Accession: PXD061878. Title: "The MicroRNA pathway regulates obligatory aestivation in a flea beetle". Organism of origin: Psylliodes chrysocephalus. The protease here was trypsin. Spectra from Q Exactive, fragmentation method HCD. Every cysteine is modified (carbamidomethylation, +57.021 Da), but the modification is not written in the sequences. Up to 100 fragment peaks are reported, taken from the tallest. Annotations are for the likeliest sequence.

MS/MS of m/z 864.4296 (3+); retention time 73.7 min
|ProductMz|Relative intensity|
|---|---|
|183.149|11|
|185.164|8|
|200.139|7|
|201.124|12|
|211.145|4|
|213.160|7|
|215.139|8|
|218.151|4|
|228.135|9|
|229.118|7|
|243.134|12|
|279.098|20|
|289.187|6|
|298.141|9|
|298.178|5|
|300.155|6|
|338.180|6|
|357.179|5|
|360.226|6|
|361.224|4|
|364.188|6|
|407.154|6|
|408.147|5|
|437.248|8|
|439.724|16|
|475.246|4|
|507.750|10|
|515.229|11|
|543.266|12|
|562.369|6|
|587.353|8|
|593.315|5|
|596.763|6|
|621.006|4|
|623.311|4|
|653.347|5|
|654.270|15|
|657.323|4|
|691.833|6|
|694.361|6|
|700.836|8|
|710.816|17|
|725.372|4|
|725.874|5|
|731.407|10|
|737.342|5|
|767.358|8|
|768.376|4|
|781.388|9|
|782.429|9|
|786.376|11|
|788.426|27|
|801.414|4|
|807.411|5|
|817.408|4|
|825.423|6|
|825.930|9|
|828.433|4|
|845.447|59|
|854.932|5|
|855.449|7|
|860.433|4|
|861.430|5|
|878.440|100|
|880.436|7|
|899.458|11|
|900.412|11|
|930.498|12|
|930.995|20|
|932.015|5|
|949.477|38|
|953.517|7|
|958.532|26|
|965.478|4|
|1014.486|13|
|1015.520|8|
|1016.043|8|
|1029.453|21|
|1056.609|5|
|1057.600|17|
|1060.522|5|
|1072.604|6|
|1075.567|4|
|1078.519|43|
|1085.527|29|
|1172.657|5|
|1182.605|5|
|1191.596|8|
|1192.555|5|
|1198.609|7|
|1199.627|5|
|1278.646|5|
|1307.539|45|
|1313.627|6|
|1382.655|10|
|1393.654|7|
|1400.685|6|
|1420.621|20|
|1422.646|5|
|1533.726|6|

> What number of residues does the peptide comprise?
The peptide is 24 residues long.

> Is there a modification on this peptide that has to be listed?
No, none to report.

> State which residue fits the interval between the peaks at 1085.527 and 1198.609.
The residue mass of leucine or isoleucine (L/I) is 113.084, which matches the gap of 113.082.

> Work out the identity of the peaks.
- 361.22: y3 +SVR
- 593.32: y5 +MT
- 694.36: y6 +T
- 781.39: y7 +S
- 878.44: y8 +P
- 439.72: y8^2+
- 949.48: y9 +A
- 475.25: y9^2+
- 1078.52: y10 +E
- 1191.60: y11 +L
- 1278.65: y12 +S
- 1393.65: y13 +D
- 201.12: b2 +SI
- 338.18: b3 +H
- 437.25: b4 +V
- 786.38: b7 +SFD
- 899.46: b8 +I
- 1014.49: b9 +D
- 507.75: b9^2+
- 1085.53: b10 +A
- 543.27: b10^2+
- 1198.61: b11 +L
- 1313.63: b12 +D
- 657.32: b12^2+
- 1400.69: b13 +S
- 700.84: b13^2+
- 860.43: y8-H2O
- 861.43: y8-NH3
- 1060.52: y10-H2O
- 653.35: b6-H2O
- 768.38: b7-H2O
- 1382.66: b13-H2O
- 691.83: b13-H2O^2+
- 298.14: internal-EAP
- 300.16: internal-IDA
- 357.18: internal-APST

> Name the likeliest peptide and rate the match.
SIHVSFDIDALDSLEAPSTMTSVR
Match confidence: near certain
Also possible: nothing close

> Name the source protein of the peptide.
Arginase (PSYICH_LOCUS5618, A0A9P0G702), residues 758 to 781.

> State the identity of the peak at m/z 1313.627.
m/z 1313.627 is assigned as b12, that is, the first 12 residues (SIHVSFDIDALD), charge 1+.

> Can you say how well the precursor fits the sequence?
+3.3 ppm, based on a calculated m/z of 864.4268.